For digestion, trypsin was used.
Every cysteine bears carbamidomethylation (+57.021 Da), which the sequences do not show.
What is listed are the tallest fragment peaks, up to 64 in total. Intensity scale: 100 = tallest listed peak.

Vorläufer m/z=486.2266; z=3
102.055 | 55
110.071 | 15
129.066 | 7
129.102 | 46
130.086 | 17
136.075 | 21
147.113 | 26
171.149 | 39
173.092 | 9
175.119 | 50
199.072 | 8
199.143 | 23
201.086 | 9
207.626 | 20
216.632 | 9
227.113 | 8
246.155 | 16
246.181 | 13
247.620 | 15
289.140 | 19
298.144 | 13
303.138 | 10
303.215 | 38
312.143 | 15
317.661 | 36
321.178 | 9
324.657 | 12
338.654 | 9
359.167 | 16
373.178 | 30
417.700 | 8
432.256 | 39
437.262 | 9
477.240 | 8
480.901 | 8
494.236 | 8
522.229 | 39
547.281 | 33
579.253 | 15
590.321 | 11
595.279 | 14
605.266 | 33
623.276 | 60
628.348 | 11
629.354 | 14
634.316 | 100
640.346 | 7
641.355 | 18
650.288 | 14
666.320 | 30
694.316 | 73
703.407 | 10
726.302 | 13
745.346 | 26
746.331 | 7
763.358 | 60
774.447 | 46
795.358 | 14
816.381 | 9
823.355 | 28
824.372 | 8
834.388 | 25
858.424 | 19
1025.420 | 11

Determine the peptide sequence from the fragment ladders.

The precursor ion (m/z 486.2266, charge 3+) has a neutral mass of 1455.658 Da.

In the y series, reading runs from the C-terminus and begins at water plus a proton (19.018):
y1 175.119: +156.101 = R
y2 303.215: +128.096 = K
y3 432.256: +129.041 = E
y4 547.281: +115.025 = D
y5 634.316: +87.035 = S
y6 763.358: +129.042 = E
y7 834.388: +71.030 = A
From the final y ion to the full peptide (MH+): 622.28 = a gap of unknown composition

Start at 1.007 (a proton) and follow the b series from the N-terminus:
b? 359.167: +358.160 = a gap of unknown composition
b? 522.229: +163.062 = Y
b? 623.276: +101.047 = T
b? 694.316: +71.040 = A
b? 823.355: +129.039 = E
b? 1025.420: +202.065 = a gap that may be A + M, or D + S (this step gives no order)
Gap between the last b ion and the whole peptide (MH+, less water): 413.23 = a gap of unknown composition

Putting the steps together: (358.160 Da)YTAESDEKR. This is not a full sequence.

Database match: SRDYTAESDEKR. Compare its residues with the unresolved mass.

The gap of 358.160 is SRD, calculated 358.160.
The whole peptide comes to 1455.659 Da, against 1455.658 measured.

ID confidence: very strong
What each peak is:
175.119 y1
303.215 y2
432.256 y3
216.632 y3^2+
547.281 y4
634.316 y5
317.661 y5^2+
763.358 y6
834.388 y7
417.700 y7^2+
359.167 b3
522.229 b4
623.276 b5
312.143 b5^2+
694.316 b6
823.355 b7
1025.420 b9
207.626 y3-H2O^2+
745.346 y6-H2O
746.331 y6-NH3
373.178 y6-H2O^2+
816.381 y7-H2O
227.113 b2-NH3
605.266 b5-H2O
303.138 b5-H2O^2+
338.654 b6-H2O^2+
494.236 a4
595.279 a5
666.320 a6
795.358 a7
173.092 int. TA
201.086 int. AE
102.055 imm(E)
136.075 imm(Y)